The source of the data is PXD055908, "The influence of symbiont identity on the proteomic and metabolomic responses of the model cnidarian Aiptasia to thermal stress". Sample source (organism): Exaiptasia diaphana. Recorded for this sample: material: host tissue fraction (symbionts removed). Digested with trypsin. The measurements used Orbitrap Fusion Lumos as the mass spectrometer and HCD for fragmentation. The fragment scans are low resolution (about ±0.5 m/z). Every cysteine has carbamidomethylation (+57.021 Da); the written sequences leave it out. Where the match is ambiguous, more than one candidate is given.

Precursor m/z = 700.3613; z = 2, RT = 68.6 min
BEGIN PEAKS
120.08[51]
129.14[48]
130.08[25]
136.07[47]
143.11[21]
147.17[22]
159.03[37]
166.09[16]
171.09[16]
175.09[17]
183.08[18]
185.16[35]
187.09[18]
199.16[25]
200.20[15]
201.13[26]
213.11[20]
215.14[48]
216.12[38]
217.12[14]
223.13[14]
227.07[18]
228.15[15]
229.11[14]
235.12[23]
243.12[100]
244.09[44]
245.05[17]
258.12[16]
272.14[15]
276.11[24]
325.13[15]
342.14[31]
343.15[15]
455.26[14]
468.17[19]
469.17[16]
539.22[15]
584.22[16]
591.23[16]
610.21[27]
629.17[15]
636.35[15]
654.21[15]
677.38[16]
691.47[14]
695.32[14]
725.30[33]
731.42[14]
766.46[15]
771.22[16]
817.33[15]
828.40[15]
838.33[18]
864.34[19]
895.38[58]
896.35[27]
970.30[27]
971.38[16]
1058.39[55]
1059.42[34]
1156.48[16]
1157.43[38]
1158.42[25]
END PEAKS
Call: IEVYGIDAASFSK
Assignment confidence: firm
Close rivals: none
Modified residues: none
Molecular formula: C64H98N14O21
Precursor error: +3.5 ppm
Explained intensity: 42%
Cleavages seen: 9 of 12
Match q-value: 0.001
Measured neutral mass: 1398.708 Da
Residues whose order the peaks leave open: I1-E2, S10-S12
Explained peaks: 120.08 imm F | 136.07 imm Y | 147.17 y1 | 215.14 a2 | 243.12 b2 | 342.14 b3 | 468.17 y4 | 539.22 y5 | 610.21 y6 | 691.47 precursor-H2O²⁺ | 725.30 y7 | 838.33 y8 | 895.38 y9 | 896.35 y9 iso1 | 1058.39 y10 | 1059.42 y10 iso1 | 1157.43 y11 | 1158.42 y11 iso1